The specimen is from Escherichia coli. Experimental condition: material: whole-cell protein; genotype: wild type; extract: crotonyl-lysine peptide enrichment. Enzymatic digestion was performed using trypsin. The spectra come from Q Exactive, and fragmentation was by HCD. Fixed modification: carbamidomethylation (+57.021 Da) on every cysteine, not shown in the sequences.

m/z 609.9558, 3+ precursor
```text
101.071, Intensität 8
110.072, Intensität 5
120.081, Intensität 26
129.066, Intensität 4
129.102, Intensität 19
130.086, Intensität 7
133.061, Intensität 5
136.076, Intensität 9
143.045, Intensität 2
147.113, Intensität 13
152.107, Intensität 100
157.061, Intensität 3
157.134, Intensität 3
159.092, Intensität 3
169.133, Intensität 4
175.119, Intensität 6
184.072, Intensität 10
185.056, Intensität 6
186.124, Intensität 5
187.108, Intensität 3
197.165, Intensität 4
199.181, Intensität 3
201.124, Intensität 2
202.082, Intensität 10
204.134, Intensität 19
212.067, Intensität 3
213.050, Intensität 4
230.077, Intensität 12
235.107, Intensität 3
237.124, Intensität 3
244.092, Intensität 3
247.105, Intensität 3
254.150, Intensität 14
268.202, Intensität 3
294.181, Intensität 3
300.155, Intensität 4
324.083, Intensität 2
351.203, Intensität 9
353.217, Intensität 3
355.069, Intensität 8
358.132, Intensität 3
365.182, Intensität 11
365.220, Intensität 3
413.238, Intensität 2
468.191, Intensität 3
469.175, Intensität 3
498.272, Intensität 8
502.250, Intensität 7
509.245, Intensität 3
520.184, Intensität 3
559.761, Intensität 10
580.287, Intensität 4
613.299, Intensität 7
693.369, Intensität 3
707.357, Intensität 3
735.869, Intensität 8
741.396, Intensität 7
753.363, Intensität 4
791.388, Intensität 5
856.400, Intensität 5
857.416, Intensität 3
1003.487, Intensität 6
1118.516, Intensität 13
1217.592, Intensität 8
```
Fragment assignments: 147.113 y1 +K, 204.134 y2 +G, 351.203 y3 +F, 498.272 y4 +F, 613.299 y5 +D, 741.396 y6 +K, 1003.487 y8 +FD, 502.250 y8²⁺, 1118.516 y9 +D, 559.761 y9²⁺, 1217.592 y10 +V, 707.357 y11²⁺ +K(cr), 735.869 y12²⁺ +G, 857.416 y14²⁺ +DQ, 230.077 b2 +ND, 358.132 b3 +Q, 129.102 y1-H2O, 130.086 y1-NH3, 186.124 y2-H2O, 187.108 y2-NH3, 791.388 y13-NH3²⁺, 212.067 b2-H2O, 213.050 b2-NH3, 202.082 a2, 353.217 int. GK(cr)V, 101.071 Imm-Q, 120.081 Imm-F
Interpretation: NDQGK(cr)VDFDKDFFGK 99%
Molecular formula: C83H118N20O27 | Calculated mass: 1826.8475 Da | Matched intensity: 47% | Bonds covered: 13 of 14 | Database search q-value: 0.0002 | From protein: Asparagine--tRNA ligase (asnS, P58694) | Residues: 190-204 | Observed mass: 1826.846 Da | Residues whose order the peaks leave open: F8-D9